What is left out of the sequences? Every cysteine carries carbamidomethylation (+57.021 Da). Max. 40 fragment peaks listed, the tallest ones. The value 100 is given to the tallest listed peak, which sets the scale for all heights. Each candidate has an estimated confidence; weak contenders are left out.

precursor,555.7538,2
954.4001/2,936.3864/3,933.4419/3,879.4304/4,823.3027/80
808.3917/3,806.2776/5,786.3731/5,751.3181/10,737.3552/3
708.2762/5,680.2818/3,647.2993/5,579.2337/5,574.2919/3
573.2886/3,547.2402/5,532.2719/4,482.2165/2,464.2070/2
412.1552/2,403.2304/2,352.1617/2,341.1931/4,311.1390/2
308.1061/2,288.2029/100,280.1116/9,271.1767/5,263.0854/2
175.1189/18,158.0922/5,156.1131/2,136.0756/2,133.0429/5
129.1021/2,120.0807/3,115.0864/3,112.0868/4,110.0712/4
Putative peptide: CFRDEDLR - confident
Mods: only the fixed ones
Elemental formula: C45H71N15O16S
Theoretical neutral mass: 1109.4924 Da
Share of listed intensity explained: 84%
Organism: Dehalobacter restrictus
Residues the ladder does not order: C1-F2
Peak annotations:
ion	m/z
imm. R-NH3	112.09
imm. F	120.08
a1	133.04
y1-NH3	158.09
y1	175.12
y2-NH3	271.18
a2	280.11
y2	288.20
b2	308.11
y3	403.23
b6++	412.16
b3	464.21
y4	532.27
parent-NH3++	547.24
b4	579.23
y5	647.30
a5	680.28
b5	708.28
y6-NH3	786.37
b6-NH3	806.28
b6	823.30
y7-NH3	933.44
b7	936.39

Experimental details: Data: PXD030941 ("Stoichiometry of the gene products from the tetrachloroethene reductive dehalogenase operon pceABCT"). Origin (species): Dehalobacter restrictus. Digestion was done with trypsin. Recorded with HCD fragmentation (instrument: Orbitrap Exploris 480).